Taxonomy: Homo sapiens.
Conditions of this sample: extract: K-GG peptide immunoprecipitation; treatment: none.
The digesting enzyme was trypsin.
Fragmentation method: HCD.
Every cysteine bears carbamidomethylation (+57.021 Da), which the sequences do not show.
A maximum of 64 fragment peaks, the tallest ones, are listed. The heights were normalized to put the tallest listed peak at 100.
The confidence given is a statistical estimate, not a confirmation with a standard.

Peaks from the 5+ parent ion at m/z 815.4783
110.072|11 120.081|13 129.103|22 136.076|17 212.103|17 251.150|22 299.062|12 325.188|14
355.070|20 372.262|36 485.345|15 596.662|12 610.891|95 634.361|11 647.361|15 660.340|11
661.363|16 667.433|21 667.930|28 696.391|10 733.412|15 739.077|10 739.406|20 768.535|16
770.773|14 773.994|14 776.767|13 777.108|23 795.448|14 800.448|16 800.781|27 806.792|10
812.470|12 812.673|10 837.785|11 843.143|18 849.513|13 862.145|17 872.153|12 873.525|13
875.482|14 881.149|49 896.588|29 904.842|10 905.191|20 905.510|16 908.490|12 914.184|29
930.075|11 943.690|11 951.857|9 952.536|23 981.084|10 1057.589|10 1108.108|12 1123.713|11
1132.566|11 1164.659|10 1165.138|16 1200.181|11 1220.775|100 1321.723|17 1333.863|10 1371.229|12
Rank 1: HLQLAIRNDEELNKLLGGVTIAQGGVLPNIQAVLLPKK (0.90)
Chemical formula: C183H314N52O52
Monoisotopic mass: 4072.3525 Da
Backbone bonds with an ion: 18 of 37
Stretches of unproven order: H1-L2, Q3-E11, L12-L15, G17-V19, N29-I30, A32-L34, P36-K38
Peak identities:
110.072  Imm-H
129.103  y1-H2O
212.103  internal PN
251.150  b2
325.188  internal LPN
372.262  y3
485.345  y4
596.662  b15+++
610.891  y11++
634.361  b16+++
660.340  b11++
667.433  y12++
667.930  y12++ M+1
739.077  b20+++
739.406  b20+++ M+1
768.535  y7
773.994  y15++
776.767  b21+++
777.108  b21+++ M+1
800.448  b22+++
800.781  b22+++ M+1
843.143  b23+++
862.145  b24+++
873.525  y17++
881.149  b25+++
896.588  y8
914.184  b26+++
930.075  y18++
951.857  b27+++
1057.589  b19++
1108.108  b20++
1123.713  y10
1164.659  b21++
1200.181  b22++
1220.775  y11
1333.863  y12